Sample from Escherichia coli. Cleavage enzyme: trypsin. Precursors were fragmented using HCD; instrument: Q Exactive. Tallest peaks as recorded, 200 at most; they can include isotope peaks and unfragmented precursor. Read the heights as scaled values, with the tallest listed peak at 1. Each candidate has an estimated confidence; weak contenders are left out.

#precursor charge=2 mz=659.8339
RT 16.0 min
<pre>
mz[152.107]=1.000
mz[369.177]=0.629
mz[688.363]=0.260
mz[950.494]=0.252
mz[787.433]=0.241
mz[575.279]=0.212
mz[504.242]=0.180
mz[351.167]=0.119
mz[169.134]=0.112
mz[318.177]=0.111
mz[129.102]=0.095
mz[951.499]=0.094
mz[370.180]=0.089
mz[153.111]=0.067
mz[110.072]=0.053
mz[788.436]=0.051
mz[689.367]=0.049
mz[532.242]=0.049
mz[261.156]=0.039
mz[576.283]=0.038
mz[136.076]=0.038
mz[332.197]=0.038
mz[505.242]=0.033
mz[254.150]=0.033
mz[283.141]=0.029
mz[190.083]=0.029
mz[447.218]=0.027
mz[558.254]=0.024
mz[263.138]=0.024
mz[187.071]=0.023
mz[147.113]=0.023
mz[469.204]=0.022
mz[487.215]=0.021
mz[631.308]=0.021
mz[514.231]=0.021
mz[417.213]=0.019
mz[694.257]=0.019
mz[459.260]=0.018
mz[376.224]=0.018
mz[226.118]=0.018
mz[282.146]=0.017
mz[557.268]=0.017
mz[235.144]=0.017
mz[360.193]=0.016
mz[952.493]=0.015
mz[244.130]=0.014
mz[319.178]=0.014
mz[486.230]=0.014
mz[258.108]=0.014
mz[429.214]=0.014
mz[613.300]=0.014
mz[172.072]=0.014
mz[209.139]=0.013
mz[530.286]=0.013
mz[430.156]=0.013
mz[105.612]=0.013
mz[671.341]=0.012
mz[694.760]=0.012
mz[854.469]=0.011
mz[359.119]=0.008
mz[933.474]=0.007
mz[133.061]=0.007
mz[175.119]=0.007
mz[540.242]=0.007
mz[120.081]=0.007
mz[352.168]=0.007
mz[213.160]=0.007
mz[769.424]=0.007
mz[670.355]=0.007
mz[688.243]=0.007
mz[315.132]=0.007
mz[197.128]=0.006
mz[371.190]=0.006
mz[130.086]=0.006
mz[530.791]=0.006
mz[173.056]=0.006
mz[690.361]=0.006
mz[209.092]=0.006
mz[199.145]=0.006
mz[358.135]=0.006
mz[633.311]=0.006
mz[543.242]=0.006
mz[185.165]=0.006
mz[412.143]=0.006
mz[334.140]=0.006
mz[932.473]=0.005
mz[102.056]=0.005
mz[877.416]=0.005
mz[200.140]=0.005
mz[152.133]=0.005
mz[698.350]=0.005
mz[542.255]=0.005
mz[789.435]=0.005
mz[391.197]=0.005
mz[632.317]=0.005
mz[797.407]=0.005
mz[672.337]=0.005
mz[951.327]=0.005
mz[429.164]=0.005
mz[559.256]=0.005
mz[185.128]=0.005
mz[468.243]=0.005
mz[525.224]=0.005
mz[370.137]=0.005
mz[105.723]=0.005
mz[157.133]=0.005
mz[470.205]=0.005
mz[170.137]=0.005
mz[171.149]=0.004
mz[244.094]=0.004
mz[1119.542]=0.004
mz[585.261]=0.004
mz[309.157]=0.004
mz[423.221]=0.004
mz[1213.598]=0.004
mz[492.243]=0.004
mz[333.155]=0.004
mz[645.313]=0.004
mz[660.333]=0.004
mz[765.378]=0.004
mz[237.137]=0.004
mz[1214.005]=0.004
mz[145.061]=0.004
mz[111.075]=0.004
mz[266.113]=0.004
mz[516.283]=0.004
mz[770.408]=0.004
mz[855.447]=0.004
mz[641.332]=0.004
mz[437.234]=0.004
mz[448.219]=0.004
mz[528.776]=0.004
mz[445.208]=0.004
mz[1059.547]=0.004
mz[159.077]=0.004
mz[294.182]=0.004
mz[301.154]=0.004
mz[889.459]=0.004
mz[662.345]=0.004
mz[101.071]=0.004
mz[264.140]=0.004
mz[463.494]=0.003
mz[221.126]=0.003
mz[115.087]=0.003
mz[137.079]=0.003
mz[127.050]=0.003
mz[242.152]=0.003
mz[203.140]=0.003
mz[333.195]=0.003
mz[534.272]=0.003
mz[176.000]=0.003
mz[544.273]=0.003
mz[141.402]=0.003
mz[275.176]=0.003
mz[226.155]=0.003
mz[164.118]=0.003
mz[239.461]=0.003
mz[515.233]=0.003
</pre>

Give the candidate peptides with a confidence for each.
DGK[+68.0262]YVLAGEGNK
Estimated confidence: 0.99

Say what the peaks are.
147.113 (y1) | 261.156 (y2) | 318.177 (y3) | 447.218 (y4) | 504.242 (y5) | 575.279 (y6) | 688.363 (y7) | 787.433 (y8) | 950.494 (y9) | 173.056 (b2) | 369.177 (b3) | 532.242 (b4) | 631.308 (b5) | 129.102 (y1-H2O) | 130.086 (y1-NH3) | 244.130 (y2-NH3) | 301.154 (y3-NH3) | 429.214 (y4-H2O) | 486.230 (y5-H2O) | 487.215 (y5-NH3) | 557.268 (y6-H2O) | 558.254 (y6-NH3) | 670.355 (y7-H2O) | 671.341 (y7-NH3) | 769.424 (y8-H2O) | 770.408 (y8-NH3) | 933.474 (y9-NH3) | 351.167 (b3-H2O) | 514.231 (b4-H2O) | 613.300 (b5-H2O) | 492.243 (b9-H2O++) | 145.061 (a2) | 157.133 (internal LA-CO) | 159.077 (internal GE-CO) | 172.072 (internal GN) | 185.128 (internal LA) | 185.165 (internal VL-CO) | 187.071 (internal GE) | 213.160 (internal VL) | 226.155 (internal GK[+68.0262]-CO) | 235.144 (internal YV-CO) | 242.152 (internal LAG) | 244.094 (internal GEG) | 254.150 (internal GK[+68.0262]) | 258.108 (internal AGE) | 263.138 (internal YV) | 315.132 (internal AGEG) | 332.197 (internal K[+68.0262]Y-CO) | 358.135 (internal GEGN) | 360.193 (internal K[+68.0262]Y) | 371.190 (internal LAGE) | 376.224 (internal YVL) | 417.213 (internal GK[+68.0262]Y) | 459.260 (internal K[+68.0262]YV) | 516.283 (internal GK[+68.0262]YV) | 102.056 (immonium E) | 136.076 (immonium Y) | 137.079 (immonium Y isotope) | 264.140 (internal YV isotope) | 319.178 (y3 isotope) | 352.168 (b3-H2O isotope) | 370.180 (b3 isotope) | 448.219 (y4 isotope) | 505.242 (y5 isotope) | 515.233 (b4-H2O isotope) | 559.256 (y6-NH3 isotope) | 576.283 (y6 isotope) | 632.317 (b5 isotope) | 689.367 (y7 isotope) | 788.436 (y8 isotope) | 789.435 (y8 2nd isotope) | 951.499 (y9 isotope)